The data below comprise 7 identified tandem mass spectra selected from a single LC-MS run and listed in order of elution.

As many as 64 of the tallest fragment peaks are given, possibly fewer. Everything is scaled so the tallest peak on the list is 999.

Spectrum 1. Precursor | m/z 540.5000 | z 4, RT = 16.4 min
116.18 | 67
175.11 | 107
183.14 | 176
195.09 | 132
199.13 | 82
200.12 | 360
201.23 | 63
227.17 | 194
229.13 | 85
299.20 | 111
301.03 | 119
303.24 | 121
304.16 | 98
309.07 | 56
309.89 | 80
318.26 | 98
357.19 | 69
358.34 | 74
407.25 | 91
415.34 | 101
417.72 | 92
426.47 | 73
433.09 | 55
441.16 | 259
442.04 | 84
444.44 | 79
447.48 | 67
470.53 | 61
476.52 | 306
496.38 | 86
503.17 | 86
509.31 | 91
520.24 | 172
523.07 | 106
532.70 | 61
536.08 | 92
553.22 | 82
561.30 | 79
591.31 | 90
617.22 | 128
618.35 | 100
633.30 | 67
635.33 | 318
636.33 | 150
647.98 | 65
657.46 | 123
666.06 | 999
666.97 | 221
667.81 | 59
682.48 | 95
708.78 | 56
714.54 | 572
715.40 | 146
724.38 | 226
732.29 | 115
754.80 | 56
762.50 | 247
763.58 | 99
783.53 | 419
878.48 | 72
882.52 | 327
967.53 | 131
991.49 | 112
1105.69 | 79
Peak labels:
175.11: y1
303.24: y2
762.50: y6
991.49: y8
496.38: y8²⁺
553.22: y9²⁺
666.06: y11²⁺
444.44: y11³⁺
714.54: y12²⁺
476.52: y12³⁺
195.09: b2
520.24: b5
635.33: b6
318.26: b6²⁺
732.29: b7
754.80: b14-H2O²⁺
415.34: b8²⁺ or y3-NH3
617.22: b6-H2O or y10²⁺
536.08: p-H2O⁴⁺
636.33: b6 M+1
763.58: y6 M+1
Candidate sequences:
* GHPNNDPPPELNDENSEKR | very high
Bond coverage: 10 of 18
Precursor neutral mass: 2157.971 Da

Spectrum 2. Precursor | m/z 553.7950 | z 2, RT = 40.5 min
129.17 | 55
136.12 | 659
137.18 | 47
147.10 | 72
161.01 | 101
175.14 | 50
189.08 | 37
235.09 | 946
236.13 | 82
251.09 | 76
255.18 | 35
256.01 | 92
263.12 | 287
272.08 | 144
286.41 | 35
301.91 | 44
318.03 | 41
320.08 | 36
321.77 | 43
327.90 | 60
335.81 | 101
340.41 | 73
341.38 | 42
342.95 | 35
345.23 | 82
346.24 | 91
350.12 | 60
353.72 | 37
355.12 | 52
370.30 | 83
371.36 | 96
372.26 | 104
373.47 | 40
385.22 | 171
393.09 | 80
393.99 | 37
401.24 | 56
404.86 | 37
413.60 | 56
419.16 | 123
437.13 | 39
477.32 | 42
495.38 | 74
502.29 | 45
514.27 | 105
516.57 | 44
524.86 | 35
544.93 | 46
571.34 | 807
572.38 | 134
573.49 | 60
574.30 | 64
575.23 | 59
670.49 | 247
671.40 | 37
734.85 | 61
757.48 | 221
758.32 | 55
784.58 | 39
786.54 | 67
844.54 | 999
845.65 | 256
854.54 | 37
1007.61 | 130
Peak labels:
175.14: y1
272.08: y2
385.22: y3
514.27: y4
571.34: y5
670.49: y6
335.81: y6²⁺
757.48: y7
844.54: y8
1007.61: y9
263.12: b2
350.12: b3
437.13: b4
255.18: y2-NH3
370.30: y7-H2O²⁺
419.16: b4-H2O
235.09: a2
544.93: p-H2O²⁺
136.12: Y immonium
572.38: y5 M+1
671.40: y6 M+1
758.32: y7 M+1
845.65: y8 M+1
Candidate sequences:
* VYSSVGELPR | very high
Bond coverage: 9 of 9
Precursor neutral mass: 1105.575 Da

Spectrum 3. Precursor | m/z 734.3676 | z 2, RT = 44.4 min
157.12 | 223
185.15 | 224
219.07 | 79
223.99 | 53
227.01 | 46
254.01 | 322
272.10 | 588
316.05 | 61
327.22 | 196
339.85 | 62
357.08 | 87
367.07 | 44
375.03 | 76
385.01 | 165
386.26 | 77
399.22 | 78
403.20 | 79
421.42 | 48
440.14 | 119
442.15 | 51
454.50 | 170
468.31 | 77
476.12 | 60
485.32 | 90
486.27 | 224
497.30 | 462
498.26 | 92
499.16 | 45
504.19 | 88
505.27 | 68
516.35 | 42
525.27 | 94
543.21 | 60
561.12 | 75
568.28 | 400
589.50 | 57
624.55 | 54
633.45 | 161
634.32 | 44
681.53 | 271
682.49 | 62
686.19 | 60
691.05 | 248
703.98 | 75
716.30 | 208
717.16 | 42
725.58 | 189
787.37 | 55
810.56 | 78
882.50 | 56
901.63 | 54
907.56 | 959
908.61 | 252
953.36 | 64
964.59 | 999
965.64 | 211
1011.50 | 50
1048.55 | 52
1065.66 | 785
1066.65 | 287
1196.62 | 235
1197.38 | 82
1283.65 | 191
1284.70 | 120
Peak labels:
440.14: y4
497.30: y5
568.28: y6
681.53: y7
810.56: y8
907.56: y9
454.50: y9²⁺
964.59: y10
1065.66: y11
1283.65: y13
691.05: y14²⁺
185.15: b2
403.20: b4
504.19: b5
561.12: b6
787.37: b8
1048.55: y11-NH3
633.45: y13-H2O²⁺
486.27: b5-H2O
543.21: b6-H2O
882.50: b9-H2O
953.36: b10-H2O
1011.50: b11-NH3
157.12: a2 or y1-H2O
254.01: b3-H2O or y2-H2O
272.10: b3 or y2
1196.62: y12 or b13
725.58: p-H2O²⁺
498.26: y5 M+1
682.49: y7 M+1
908.61: y9 M+1
965.64: y10 M+1
1066.65: y11 M+1
1284.70: y13 M+1
Candidate sequences:
* SPSMTGPEIAGPAPR | very high
Bond coverage: 10 of 14
Precursor neutral mass: 1466.721 Da

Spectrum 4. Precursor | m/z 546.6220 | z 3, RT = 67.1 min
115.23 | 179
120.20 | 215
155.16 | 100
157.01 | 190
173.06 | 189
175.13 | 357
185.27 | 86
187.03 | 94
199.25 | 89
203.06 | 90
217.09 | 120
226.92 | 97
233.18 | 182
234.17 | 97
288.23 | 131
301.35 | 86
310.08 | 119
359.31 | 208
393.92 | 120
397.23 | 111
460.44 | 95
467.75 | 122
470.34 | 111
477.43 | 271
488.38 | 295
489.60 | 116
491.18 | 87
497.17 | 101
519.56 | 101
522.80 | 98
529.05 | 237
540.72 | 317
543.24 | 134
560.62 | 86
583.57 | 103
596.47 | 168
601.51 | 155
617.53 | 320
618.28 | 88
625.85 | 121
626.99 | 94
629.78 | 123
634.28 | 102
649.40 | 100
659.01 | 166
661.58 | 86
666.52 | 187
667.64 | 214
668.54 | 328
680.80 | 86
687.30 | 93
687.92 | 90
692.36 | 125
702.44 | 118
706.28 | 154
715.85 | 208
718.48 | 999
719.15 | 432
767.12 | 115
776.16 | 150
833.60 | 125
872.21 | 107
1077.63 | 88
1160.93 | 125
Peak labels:
288.23: y2
359.31: y3
488.38: y4
601.51: y5
301.35: y5²⁺
702.44: y6
617.53: y10²⁺
718.48: y12²⁺
776.16: y13²⁺
203.06: b2
519.56: b9²⁺
470.34: y4-H2O
175.13: y1 or a2
540.72: p-H2O³⁺
120.20: F immonium
Candidate sequences:
* SDTTLRFDTLEALR | very high
Bond coverage: 8 of 13
Precursor neutral mass: 1636.844 Da

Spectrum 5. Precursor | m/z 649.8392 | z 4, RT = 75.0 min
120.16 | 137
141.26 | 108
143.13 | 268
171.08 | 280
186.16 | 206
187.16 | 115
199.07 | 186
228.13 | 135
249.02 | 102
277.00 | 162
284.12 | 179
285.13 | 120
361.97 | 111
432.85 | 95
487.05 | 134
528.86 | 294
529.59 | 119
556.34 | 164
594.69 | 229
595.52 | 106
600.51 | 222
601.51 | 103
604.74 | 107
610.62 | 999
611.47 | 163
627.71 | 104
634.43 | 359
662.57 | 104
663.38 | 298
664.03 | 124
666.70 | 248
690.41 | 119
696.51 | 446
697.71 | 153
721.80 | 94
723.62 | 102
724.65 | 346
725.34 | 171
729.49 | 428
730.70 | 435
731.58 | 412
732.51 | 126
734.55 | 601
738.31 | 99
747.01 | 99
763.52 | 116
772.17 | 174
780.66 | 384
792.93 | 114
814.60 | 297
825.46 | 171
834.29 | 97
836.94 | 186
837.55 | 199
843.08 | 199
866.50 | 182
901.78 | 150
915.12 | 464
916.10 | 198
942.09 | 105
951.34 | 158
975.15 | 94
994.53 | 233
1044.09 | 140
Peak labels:
724.65: y13²⁺
792.93: y14²⁺
866.50: y15²⁺
915.12: y16²⁺
634.43: y17³⁺
696.51: y19³⁺
171.08: b2
284.12: b3
143.13: a2
610.62: y16³⁺ or b6
120.16: F immonium
Candidate sequences:
* AVLLNVSAPFHC(+57.02)ALMAPAAEAMRR | very high
Bond coverage: 8 of 23
Precursor neutral mass: 2595.328 Da

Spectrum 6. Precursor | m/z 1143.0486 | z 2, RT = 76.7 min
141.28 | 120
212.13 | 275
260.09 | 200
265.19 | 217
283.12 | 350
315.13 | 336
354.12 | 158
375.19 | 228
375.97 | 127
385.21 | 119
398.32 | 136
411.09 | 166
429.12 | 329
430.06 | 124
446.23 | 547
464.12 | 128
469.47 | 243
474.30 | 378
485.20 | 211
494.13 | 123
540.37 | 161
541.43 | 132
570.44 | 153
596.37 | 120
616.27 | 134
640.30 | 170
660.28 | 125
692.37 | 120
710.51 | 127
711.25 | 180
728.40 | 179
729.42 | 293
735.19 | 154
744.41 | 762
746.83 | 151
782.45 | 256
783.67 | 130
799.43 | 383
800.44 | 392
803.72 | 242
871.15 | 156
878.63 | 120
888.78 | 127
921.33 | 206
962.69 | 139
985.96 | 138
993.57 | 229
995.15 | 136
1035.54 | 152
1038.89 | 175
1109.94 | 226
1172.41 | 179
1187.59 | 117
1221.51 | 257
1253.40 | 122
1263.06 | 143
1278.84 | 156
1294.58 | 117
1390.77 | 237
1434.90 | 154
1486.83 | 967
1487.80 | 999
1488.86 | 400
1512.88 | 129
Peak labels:
878.63: y8
1486.83: y14
260.09: b2
446.23: b4
728.40: b7
799.43: b8
429.12: b4-NH3
640.30: b6-NH3
711.25: b7-NH3
782.45: b8-NH3
993.57: y9 or b10
430.06: b4-NH3 M+1
1487.80: y14 M+1
Candidate sequences:
* MQADPNAAPPALDDETLAFAAR | high
Bond coverage: 5 of 21
Precursor neutral mass: 2284.083 Da

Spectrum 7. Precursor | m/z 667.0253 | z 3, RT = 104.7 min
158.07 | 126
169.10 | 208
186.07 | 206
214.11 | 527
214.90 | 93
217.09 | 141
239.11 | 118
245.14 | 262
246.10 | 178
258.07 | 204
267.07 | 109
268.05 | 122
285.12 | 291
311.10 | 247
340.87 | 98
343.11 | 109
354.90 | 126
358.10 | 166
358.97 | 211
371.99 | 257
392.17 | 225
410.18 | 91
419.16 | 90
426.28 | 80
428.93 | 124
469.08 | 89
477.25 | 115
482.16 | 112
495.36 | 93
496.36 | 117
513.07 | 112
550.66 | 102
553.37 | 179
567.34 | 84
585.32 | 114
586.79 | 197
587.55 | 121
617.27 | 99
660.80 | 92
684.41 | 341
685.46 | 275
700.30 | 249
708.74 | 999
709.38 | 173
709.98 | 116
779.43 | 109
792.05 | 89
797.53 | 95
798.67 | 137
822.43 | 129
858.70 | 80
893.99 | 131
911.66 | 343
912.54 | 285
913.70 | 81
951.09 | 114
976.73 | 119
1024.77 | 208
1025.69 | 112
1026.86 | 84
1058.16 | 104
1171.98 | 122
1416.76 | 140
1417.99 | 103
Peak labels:
496.36: y4
553.37: y5
684.41: y6
797.53: y7
911.66: y8
1024.77: y9
513.07: y9²⁺
586.79: y10²⁺
708.74: y12²⁺
822.43: y14²⁺
214.11: b2
285.12: b3
158.07: y1-NH3
779.43: y7-H2O
267.07: b3-H2O
268.05: b3-NH3
567.34: b6-NH3
186.07: a2
1025.69: y9 M+1
Candidate sequences:
* VNAADLPFFINLMGHLAR | very high
Bond coverage: 11 of 17
Precursor neutral mass: 1998.054 Da

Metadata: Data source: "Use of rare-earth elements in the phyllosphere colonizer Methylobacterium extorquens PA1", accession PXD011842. The sample analysed here came from Methylorubrum extorquens PA1. Experimental condition: strain: PA1; material: bacterial cells. Digestion: trypsin. The spectra come from Orbitrap Fusion, and fragmentation was by HCD. Low-resolution MS/MS; allow 0.5 m/z on fragment masses.